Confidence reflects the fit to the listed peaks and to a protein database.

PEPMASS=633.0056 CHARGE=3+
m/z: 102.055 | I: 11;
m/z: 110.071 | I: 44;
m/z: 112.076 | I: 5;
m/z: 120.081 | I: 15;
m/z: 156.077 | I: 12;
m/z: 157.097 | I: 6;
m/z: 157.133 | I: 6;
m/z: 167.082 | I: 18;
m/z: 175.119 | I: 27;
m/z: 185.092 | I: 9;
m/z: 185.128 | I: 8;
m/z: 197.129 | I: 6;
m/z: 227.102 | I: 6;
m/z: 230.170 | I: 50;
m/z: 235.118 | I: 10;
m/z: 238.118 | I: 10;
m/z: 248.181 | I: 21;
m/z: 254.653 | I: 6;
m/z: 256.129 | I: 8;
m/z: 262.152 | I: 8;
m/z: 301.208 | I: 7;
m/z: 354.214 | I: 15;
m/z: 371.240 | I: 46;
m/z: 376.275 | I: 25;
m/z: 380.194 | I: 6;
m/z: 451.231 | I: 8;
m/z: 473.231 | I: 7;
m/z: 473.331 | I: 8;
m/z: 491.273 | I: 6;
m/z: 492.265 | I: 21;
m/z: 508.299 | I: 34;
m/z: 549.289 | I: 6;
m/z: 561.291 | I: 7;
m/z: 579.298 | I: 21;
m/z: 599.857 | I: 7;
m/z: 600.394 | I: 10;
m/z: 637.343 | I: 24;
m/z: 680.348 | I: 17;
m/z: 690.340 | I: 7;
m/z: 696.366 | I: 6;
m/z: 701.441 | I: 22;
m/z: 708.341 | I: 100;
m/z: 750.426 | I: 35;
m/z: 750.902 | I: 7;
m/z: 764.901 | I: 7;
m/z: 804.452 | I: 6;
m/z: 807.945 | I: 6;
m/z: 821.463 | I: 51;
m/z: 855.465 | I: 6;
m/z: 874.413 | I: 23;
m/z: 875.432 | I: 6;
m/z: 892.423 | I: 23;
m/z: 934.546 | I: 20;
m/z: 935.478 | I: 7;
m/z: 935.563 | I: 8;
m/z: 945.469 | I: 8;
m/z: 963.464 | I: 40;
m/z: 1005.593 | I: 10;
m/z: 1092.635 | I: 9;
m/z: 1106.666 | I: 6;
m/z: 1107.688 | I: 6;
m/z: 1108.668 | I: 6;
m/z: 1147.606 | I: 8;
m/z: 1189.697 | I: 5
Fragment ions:
175.12 y1
371.24 y3
508.30 y4
254.65 y4^2
637.34 y5
750.43 y6
821.46 y7
934.55 y8
1005.59 y9
492.27 b2
579.30 b3
708.34 b4
892.42 b6
963.46 b7
354.21 y3-NH3
491.27 y4-NH3
561.29 b3-H2O
874.41 b6-H2O
680.35 a4
157.10 internal PS-CO
157.13 internal AL-CO
167.08 internal PS-H2O
185.09 internal PS
185.13 internal AL
197.13 internal PV
227.10 internal EP
235.12 internal HP
238.12 internal PSA-H2O
256.13 internal PSA
380.19 internal LEH
451.23 internal ALEH
102.06 Imm-E
110.07 Imm-H
120.08 Imm-F
230.17 tag ion
First choice: [TMT6plex]-FDSEPSALALEHPVR (confidence 99%)
Calculated monoisotopic mass: 1895.9944 Da; Share of listed intensity explained: 75%; Bond coverage: 11 of 14; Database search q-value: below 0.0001; Order not shown by the fragments: F1-D2, P5-S6, P13-V14

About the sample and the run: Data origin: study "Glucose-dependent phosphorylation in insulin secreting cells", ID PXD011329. Sample species: Rattus norvegicus. Sample conditions: strain: INS-1E; material: cell lysate; medium: Krebs-Ringer bicarbonate HEPES buffer; multiplexed conditions: high glucose 16.7 mM and low glucose 2.5 mM at 5, 30 and 60 min. The protease here was trypsin. Instrument = LTQ Orbitrap Elite.